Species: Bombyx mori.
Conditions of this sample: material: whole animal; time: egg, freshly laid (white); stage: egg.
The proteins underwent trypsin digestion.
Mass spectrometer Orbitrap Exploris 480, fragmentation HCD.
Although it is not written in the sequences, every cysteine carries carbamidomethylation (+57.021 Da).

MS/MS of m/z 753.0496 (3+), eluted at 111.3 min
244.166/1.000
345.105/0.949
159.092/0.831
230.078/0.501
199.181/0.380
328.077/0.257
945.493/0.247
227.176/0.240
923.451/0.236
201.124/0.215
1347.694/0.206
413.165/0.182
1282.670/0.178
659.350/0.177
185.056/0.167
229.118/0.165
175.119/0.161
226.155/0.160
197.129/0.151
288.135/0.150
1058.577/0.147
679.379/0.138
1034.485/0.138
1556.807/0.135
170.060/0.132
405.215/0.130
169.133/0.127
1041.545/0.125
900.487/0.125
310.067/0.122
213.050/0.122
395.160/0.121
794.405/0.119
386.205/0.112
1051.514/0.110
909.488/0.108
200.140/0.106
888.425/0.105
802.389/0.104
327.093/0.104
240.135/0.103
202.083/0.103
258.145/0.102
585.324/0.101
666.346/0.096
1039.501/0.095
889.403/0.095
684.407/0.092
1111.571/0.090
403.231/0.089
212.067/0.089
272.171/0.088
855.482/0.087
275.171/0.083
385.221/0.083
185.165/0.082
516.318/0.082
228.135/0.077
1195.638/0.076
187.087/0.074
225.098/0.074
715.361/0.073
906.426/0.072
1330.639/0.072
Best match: DNDIGTFVISHIGSEDSLLPK - high, 90%
Calculated mass: 2256.1274 Da; Precursor error: -0.2 ppm; Explained intensity: 41%; Bonds covered: 8 of 20; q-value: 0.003; Measured neutral mass: 2256.127 Da; Termini: one end was not made by the enzyme; Stretches of unproven order: D1-N2, G5-I9, G13-L19, P20-K21
Labelled peaks:
202.08: a2
212.07: b2-H2O
213.05: b2-NH3
226.16: y2-H2O
230.08: b2
240.14: internal IGS-H2O
244.17: y2
258.15: internal IGS
327.09: b3-H2O
328.08: b3-NH3
345.11: b3
405.22: internal GTFV
900.49: y17++
945.49: y9
1041.55: y10-NH3
1058.58: y10
1195.64: y11
1282.67: y12